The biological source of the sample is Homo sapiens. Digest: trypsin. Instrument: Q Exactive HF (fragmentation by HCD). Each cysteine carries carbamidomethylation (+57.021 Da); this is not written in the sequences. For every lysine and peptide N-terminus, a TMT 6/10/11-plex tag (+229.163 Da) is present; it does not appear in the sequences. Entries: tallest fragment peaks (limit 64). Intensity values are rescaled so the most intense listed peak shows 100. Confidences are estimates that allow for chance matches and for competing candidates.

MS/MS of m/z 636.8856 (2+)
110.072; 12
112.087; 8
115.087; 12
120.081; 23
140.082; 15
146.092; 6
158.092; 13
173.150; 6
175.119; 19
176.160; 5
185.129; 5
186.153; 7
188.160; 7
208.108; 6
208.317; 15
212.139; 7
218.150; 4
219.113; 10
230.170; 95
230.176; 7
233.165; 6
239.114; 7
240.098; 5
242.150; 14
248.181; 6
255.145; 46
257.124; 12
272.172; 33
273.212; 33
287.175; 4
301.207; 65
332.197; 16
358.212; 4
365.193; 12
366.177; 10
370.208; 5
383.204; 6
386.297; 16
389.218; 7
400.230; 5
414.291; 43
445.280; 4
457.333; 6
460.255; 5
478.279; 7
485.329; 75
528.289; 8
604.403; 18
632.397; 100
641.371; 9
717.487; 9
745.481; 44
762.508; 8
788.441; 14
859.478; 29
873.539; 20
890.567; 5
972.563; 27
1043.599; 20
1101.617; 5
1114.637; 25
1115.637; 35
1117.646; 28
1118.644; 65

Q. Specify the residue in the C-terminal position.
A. Residue: arginine (R).

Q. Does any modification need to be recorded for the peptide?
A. None to report.

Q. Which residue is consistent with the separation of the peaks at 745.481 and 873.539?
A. The observed gap, 128.058, agrees with the residue mass of glutamine (Q), 128.059.

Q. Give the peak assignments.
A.
175.119 y1
272.172 y2
400.230 y3
528.289 y4
641.371 y5
788.441 y6
859.478 y7
972.563 y8
301.207 b1
414.291 b2
485.329 b3
632.397 b4
745.481 b5
873.539 b6
158.092 y1-NH3
255.145 y2-NH3
383.204 y3-NH3
273.212 a1
386.297 a2
457.333 a3
604.403 a4
717.487 a5
185.129 int IA
219.113 int AF
242.150 int LQ
257.124 int QQ
332.197 int IAF
370.208 int LQQ
389.218 int FLQ
445.280 int IAFL
460.255 int AFLQ
112.087 Imm-R-NH3
120.081 Imm-F
230.170 tag ion

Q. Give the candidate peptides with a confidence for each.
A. AIAFLQQPR
P(correct): 0.99
Other candidates: none

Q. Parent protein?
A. Trifunctional purine biosynthetic protein adenosine-3 (GART, P22102), residues 425 to 433.

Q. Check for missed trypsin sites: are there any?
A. No missed sites.

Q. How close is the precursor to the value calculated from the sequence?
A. The deviation from the calculated m/z of 636.8849 is +1.1 ppm.

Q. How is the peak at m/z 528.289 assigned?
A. At m/z 528.289 the ion is y4, which denotes the last 4 residues (QQPR), charge 1+.